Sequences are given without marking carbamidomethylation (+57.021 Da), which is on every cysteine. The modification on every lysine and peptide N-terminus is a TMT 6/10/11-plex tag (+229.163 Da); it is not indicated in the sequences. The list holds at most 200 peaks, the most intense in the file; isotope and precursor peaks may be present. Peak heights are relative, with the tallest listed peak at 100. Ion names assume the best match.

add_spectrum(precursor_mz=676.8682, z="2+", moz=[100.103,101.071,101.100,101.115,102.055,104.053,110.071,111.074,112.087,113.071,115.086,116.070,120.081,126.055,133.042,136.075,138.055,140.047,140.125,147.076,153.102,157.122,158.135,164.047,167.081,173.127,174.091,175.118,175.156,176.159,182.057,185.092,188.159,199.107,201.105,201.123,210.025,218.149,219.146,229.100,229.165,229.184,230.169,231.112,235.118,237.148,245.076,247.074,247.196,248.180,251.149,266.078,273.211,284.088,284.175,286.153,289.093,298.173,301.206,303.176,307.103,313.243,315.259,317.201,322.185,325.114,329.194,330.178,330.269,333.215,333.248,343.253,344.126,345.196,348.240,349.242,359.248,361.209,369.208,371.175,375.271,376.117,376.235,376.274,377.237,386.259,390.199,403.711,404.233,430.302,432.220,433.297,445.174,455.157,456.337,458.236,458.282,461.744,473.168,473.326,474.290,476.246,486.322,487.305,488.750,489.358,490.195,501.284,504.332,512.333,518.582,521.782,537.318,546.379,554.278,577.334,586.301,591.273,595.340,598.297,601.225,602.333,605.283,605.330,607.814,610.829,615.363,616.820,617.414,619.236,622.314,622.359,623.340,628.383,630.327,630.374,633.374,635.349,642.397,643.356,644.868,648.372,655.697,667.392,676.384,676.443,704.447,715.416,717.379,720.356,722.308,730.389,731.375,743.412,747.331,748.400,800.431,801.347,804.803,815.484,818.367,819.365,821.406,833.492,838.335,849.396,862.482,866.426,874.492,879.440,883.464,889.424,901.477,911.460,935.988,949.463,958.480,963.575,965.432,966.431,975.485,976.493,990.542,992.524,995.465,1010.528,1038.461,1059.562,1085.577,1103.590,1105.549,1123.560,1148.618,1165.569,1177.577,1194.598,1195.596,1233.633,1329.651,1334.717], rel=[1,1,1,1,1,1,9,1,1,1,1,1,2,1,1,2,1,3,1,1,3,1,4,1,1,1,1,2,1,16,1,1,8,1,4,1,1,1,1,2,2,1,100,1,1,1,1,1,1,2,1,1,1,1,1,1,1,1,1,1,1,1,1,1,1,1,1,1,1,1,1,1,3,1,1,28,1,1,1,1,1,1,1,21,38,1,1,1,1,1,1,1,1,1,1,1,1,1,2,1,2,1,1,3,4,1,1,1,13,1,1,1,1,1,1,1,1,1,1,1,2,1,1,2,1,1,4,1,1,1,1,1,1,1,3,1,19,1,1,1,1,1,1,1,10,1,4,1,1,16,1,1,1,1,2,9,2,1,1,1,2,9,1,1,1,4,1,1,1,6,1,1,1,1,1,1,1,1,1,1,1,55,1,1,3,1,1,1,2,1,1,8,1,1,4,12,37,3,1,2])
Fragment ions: y1 +K at 376.274; y2 +Q at 504.332; y3 +E at 633.374; y4 +D at 748.400; y5 +M at 879.440; y6 +P at 976.493; y6++ at 488.750; b1 +F at 377.237; b2 +P at 474.290; b3 +M at 605.330; b4 +D at 720.356; b5 +E at 849.396; y1-NH3 at 359.248; y2-H2O at 486.322; y2-NH3 at 487.305; y3-H2O at 615.363; y4-H2O at 730.389; y4-NH3 at 731.375; y6-H2O at 958.480; a1 at 349.242; a3 at 577.334; a5 at 821.406; PM-CO internal at 201.105; PM internal at 229.100; DE internal at 245.076; MD internal at 247.074; PMD internal at 344.126; MDE internal at 376.117; PMDE internal at 473.168; PMDEQ internal at 601.225; Imm-Q at 101.071; Imm-E at 102.055; Imm-M at 104.053; Imm-F at 120.081; intact tag at 230.169
Shortlist:
1. FPMDEQK, 0.99
Mods: only the fixed ones | Precursor error: +0.5 ppm | Explained intensity: 60% | Bonds covered: 6 of 6

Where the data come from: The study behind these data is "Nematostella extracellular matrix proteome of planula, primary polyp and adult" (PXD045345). Source organism: Nematostella vectensis. Conditions of this sample: material: decellularized mesoglea (extracellular matrix). The sample was digested using trypsin. The data come from Q Exactive.